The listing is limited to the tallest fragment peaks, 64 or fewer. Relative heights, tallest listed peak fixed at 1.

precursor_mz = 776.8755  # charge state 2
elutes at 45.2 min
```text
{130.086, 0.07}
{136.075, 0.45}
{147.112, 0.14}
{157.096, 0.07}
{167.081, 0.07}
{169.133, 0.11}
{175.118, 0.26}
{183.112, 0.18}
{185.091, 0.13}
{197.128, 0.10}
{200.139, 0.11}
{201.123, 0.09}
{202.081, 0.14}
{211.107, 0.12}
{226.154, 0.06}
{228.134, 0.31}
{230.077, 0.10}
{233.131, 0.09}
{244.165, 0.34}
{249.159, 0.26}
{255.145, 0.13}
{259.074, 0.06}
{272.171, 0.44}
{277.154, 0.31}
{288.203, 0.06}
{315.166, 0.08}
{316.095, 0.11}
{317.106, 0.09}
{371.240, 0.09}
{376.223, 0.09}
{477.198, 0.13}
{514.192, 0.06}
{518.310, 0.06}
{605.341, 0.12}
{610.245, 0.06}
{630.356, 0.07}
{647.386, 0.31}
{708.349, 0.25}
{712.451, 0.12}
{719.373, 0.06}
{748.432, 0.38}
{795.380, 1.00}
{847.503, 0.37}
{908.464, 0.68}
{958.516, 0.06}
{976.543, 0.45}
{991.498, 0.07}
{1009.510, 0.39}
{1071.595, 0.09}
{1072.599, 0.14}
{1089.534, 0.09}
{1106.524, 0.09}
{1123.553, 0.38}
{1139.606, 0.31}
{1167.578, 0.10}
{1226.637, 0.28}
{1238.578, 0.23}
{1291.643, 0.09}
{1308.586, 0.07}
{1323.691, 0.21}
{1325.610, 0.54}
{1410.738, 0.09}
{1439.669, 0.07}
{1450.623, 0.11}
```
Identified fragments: y1 (175.118), y2 (272.171), y3 (371.240), y4 (518.310), y5 (605.341), y6 (708.349), y7 (795.380), y8 (908.464), y9 (1009.510), y10 (1123.553), y11 (1238.578), y12 (1325.610), b2 (228.134), b3 (315.166), y2-NH3 (255.145), y9-H2O (991.498), y10-NH3 (1106.524), y12-NH3 (1308.586), b2-NH3 (211.107), a2 (200.139), internal-VP-CO (169.133), internal-LS-H2O (183.112), internal-VP (197.128), internal-LS (201.123), internal-NS (202.081), internal-DN (230.077), internal-NSD (317.106)
Candidate: LNSDNTLSCSFVPR
Confidence in the match: firm
Chemical formula: C65H105N19O23S | Calculated mass: 1551.7351 Da | Error: +0.8 ppm | Share of listed intensity explained: 51% | Bonds covered: 12 of 13 | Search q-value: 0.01 | Residues whose order the peaks leave open: L1-N2

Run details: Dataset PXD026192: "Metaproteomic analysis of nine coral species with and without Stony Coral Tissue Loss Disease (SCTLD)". Sample details: organism: Meandrina meandrites; material: coral nubbin (tissue with skeleton). The enzyme used for digestion was trypsin. MS instrument: Orbitrap Fusion Lumos.